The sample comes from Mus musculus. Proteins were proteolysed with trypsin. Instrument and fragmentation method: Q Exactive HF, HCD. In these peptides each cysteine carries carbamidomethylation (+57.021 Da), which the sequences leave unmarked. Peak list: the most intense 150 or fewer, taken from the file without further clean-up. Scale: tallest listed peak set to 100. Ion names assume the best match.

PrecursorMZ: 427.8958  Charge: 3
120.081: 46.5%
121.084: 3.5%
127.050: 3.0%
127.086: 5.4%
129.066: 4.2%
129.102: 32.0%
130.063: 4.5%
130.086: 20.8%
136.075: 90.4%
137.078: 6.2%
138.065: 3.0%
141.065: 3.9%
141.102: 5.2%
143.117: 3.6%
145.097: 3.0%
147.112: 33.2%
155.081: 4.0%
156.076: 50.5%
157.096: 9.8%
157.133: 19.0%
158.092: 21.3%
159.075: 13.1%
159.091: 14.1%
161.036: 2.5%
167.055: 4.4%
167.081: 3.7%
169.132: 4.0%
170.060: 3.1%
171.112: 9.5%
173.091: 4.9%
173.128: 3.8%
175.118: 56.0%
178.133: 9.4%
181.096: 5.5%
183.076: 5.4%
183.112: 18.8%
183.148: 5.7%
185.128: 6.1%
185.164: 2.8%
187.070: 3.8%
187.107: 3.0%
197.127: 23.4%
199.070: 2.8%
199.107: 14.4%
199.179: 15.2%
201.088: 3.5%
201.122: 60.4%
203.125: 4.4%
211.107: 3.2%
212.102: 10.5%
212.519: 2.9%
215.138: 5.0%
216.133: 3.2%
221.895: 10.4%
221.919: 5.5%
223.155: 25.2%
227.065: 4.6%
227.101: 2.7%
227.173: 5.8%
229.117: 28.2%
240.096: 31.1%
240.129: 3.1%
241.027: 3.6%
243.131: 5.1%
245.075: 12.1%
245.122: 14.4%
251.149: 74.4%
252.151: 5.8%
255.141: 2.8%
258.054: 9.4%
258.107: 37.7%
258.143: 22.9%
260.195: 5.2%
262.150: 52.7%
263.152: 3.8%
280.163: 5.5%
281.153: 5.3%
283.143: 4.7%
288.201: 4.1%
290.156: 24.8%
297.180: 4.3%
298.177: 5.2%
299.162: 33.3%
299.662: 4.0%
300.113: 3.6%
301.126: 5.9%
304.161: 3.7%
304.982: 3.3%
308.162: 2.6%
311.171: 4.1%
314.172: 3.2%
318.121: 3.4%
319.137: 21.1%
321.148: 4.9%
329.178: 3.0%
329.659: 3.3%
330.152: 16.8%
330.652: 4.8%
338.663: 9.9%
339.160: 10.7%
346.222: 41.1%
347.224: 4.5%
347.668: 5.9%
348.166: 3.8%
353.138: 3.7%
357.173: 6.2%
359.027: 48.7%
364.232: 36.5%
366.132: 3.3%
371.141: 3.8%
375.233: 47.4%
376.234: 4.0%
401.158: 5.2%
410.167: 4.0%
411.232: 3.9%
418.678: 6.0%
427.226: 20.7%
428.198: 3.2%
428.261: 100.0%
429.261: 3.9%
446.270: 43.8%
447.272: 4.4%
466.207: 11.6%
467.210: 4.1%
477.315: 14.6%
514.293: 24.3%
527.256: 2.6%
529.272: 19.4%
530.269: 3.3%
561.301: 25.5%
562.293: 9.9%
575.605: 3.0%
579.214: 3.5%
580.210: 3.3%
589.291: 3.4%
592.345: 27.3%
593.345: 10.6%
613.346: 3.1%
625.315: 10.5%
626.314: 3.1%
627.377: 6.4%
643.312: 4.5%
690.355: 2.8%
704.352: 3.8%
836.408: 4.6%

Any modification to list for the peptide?
Negative.

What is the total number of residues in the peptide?
The peptide has 11 residues.

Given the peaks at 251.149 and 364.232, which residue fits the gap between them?
Delta = 113.083; match: leucine or isoleucine (L/I) (residue mass 113.084).

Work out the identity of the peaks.
428.261 = y_4-H2O, 251.149 = b_2, 175.118 = y_1, 262.150 = y_2, 375.233 = y_3, 446.270 = y_4, 346.222 = b_3-H2O, 364.232 = b_3, 592.345 = b_5, 561.301 = y_5, 223.155 = a_2, 158.092 = y_1-NH3, 477.315 = b_4, 245.122 = y_2-NH3, 593.345 = b_5 isotope, 252.151 = b_2 isotope, 281.153 = y_5 2+, 836.408 = b_7, 347.224 = b_3-H2O isotope, 447.272 = y_4 isotope, 376.234 = y_3 isotope, 429.261 = y_4-H2O isotope, 263.152 = y_2 isotope

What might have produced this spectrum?
HLLLDEDALSR (prob. 99%)